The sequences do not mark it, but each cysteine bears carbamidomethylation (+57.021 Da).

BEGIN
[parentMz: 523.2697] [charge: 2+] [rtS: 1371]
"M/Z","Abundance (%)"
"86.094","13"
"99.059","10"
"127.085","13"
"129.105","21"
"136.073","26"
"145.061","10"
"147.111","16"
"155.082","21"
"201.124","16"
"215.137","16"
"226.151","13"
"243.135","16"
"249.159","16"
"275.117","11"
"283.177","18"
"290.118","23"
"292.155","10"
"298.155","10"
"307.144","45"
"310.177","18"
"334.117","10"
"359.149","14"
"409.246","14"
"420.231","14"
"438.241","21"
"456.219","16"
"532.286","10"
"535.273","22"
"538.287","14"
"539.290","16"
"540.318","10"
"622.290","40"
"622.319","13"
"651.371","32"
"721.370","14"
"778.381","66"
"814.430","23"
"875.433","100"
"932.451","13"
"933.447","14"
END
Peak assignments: 147.111: y(1), 310.177: y(2), 409.246: y(3), 538.287: y(4), 651.371: y(5), 814.430: y(6), 145.061: b(2), 86.094: immonium L/I, 136.073: immonium Y
Peptide call: SGSYIEVYK
Match confidence: 0.90
PTMs: none
Chemical formula: C48H72N10O16
Theoretical neutral mass: 1044.5128 Da
Precursor error: +11.5 ppm
Intensity explained: 20%
Neutral mass: 1044.525 Da
Order taken from the database: S1-G2

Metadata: Sample species: Schistosoma haematobium. Sample details: run type: fraction series; strain: Egyptian strain; extract: OFFGEL fraction, trypsin digest; fraction: 10. Cleavage enzyme: trypsin. The spectra were recorded on TripleTOF 5600.